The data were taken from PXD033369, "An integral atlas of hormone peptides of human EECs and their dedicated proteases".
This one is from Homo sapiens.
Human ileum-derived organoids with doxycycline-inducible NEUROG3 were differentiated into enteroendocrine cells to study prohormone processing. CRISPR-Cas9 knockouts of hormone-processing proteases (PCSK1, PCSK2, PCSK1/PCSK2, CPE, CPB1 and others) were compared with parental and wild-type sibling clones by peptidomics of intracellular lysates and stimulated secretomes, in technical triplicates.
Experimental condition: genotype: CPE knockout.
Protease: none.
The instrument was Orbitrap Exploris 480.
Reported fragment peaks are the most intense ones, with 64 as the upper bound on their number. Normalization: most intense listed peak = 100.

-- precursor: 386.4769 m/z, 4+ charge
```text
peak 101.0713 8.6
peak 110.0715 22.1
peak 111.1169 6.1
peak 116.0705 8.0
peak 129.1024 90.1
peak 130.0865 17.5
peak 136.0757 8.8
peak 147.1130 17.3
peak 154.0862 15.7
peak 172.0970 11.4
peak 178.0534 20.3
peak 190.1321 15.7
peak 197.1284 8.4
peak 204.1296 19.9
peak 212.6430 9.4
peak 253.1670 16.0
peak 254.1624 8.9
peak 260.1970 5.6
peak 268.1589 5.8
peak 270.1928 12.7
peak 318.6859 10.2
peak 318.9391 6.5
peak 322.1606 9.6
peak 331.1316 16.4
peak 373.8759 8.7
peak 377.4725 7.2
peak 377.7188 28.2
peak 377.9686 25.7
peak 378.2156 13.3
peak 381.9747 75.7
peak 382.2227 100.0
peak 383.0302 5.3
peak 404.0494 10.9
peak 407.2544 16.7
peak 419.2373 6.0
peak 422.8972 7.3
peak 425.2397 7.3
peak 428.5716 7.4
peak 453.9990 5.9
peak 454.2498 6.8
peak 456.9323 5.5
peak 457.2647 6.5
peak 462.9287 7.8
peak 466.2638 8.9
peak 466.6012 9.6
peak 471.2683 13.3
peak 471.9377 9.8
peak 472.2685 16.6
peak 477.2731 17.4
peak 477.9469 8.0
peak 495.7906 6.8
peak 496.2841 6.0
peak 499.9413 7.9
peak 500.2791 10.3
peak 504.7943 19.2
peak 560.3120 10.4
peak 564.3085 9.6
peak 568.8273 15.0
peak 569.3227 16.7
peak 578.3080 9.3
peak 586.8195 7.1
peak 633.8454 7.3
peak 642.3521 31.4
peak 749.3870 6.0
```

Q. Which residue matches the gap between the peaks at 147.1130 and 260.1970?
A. With a residue mass of 113.0841, leucine or isoleucine (L/I) matches the gap of 113.0840.

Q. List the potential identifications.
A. IRHQSDRYVKIK [99%]

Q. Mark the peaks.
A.
  382.2227 precursor-NH3 4+
  129.1024 y1-H2O
  381.9747 precursor-H2O 4+
  642.3521 b10 2+
  110.0715 immonium H
  204.1296 b3 2+
  504.7943 y8 2+
  130.0865 y1-NH3
  477.2731 y11 3+
  147.1130 y1
  407.2544 b3
  253.1670 b2-NH3
  568.8273 y9 2+
  270.1928 b2
  560.3120 y9-NH3 2+
  466.6012 b11 3+ iso1
  578.3080 b9 2+
  466.2638 b11 3+
  136.0757 immonium Y
  101.0713 immonium Q
  428.5716 b10 3+
  425.2397 y10 3+
  633.8454 b10-NH3 2+
  495.7906 y8-H2O 2+
  496.2841 y8-NH3 2+
  419.2373 internal-RYV
  268.1589 b4 2+
  260.1970 y2